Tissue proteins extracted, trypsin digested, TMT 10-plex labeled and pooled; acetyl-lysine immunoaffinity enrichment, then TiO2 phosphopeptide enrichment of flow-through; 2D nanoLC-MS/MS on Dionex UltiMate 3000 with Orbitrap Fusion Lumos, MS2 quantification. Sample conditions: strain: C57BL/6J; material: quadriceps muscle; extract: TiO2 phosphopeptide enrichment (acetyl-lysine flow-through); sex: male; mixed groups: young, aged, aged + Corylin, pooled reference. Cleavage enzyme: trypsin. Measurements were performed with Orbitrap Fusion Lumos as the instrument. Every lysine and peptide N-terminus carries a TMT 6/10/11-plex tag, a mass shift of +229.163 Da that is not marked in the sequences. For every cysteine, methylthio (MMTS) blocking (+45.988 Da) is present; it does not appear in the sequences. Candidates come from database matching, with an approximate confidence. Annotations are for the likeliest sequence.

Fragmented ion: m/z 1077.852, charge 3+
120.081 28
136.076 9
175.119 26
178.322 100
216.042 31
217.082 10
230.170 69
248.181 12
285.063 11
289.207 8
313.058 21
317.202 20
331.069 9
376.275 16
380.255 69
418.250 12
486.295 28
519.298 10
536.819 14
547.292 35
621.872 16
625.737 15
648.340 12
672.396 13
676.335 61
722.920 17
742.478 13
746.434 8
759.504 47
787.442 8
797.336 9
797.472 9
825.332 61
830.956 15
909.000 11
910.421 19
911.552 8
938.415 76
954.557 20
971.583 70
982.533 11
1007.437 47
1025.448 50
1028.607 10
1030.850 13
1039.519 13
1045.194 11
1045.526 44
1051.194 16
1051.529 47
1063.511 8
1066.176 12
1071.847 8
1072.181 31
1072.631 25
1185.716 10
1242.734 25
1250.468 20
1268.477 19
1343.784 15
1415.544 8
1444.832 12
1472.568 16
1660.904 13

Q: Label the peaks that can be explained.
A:
m/z 175.119: y1 +R
m/z 759.504: y4 +QVK
m/z 380.255: y4++
m/z 971.583: y6 +PD
m/z 486.295: y6++
m/z 1072.631: y7 +T
m/z 536.819: y7++
m/z 1185.716: y8 +L
m/z 1242.734: y9 +G
m/z 621.872: y9++
m/z 1343.784: y10 +T
m/z 672.396: y10++
m/z 1444.832: y11 +T
m/z 722.920: y11++
m/z 787.442: y12++ +E
m/z 1660.904: y13 +S
m/z 830.956: y13++
m/z 909.000: y15++ +GV
m/z 982.533: y16++ +F
m/z 317.202: b1 +S
m/z 418.250: b2 +T
m/z 547.292: b3 +E
m/z 676.335: b4 +E
m/z 825.332: b5 +C
m/z 938.415: b6 +L
m/z 1025.448: b7 +S
m/z 1268.477: b8 +Y(+79.97)
m/z 1415.544: b9 +F
m/z 1472.568: b10 +G
m/z 742.478: y4-NH3
m/z 954.557: y6-NH3
m/z 1007.437: b7-H2O
m/z 1250.468: b8-H2O
m/z 289.207: a1
m/z 519.298: a3
m/z 648.340: a4
m/z 797.336: a5
m/z 910.421: a6
m/z 1045.194: precursor-H3PO4+++
m/z 1071.847: precursor-H2O+++
m/z 1072.181: precursor-NH3+++
m/z 217.082: internal-SE
m/z 313.058: internal-SY(+79.97)-H2O
m/z 331.069: internal-SY(+79.97)
m/z 797.472: internal-PDQVK
m/z 120.081: immonium F
m/z 136.076: immonium Y
m/z 216.042: immonium Y(ph)
m/z 230.170: cleaved tag

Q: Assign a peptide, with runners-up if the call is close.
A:
  STEECLSY(+79.97)FGVSETTGLTPDQVKR (very high)

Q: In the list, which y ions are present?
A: y1, y4, y6, y7, y8, y9, y10, y11, y12, y13, y15 and y16.

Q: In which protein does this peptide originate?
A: Sarcoplasmic/endoplasmic reticulum calcium ATPase 1 (Atp2a1, Q8R429), residues 8 to 31.